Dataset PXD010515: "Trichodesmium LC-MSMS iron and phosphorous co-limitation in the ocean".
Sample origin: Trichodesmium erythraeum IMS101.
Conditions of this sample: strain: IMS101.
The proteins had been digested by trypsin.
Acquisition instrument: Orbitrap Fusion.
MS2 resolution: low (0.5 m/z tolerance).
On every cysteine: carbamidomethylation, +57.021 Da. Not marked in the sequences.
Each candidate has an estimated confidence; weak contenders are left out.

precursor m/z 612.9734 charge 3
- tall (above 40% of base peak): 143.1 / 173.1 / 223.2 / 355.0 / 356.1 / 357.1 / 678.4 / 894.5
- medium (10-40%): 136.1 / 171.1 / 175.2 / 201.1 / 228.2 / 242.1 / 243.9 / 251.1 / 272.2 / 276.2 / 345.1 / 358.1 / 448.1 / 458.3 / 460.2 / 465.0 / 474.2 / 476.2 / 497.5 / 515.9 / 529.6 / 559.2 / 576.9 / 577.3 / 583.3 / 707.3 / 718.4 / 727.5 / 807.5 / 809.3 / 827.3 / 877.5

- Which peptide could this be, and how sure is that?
  1. AVTVQDTEVSETTTVEK | 99%

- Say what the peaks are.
  276.2 → y2
476.2 → y4
577.3 → y5
678.4 → y6
807.5 → y7
894.5 → y8
448.1 → y8 2+
497.5 → y9 2+
171.1 → b2
272.2 → b3
515.9 → b10 2+
458.3 → y4-H2O
877.5 → y8-NH3
143.1 → a2

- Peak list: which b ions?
  b2, b3 and b10.

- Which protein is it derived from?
  DUF3134 domain-containing protein (Tery_4590, Q10W08), residues 122 to 138.